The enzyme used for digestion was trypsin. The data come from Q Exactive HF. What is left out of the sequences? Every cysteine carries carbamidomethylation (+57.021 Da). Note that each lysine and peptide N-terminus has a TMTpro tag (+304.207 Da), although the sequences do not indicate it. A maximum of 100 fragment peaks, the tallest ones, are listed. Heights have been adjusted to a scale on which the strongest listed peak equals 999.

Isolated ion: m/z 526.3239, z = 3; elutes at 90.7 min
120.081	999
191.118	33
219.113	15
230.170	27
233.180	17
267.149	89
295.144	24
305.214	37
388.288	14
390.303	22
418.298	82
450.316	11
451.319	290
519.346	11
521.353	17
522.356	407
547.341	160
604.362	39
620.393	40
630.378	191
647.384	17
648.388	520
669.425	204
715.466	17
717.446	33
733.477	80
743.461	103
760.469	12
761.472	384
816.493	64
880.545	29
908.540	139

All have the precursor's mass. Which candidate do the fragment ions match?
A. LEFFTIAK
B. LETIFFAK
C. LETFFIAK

LETIFFAK, candidate B. The counts of b and y ions that match are 4 for A, 9 for B and 5 for C.

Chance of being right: 99%
Peak identities:
120.08 → imm(F)
191.12 → int(FA-CO)
219.11 → int(FA)
267.15 → int(FF-CO)
295.14 → int(FF)
305.21 → whole tag
390.30 → a1
418.30 → b1
451.32 → y1
519.35 → a2
522.36 → y2
547.34 → b2
620.39 → a3
630.38 → b3-H2O
648.39 → b3
669.43 → y3
733.48 → a4
743.46 → b4-H2O
761.47 → b4
816.49 → y4
880.55 → a5
908.54 → b5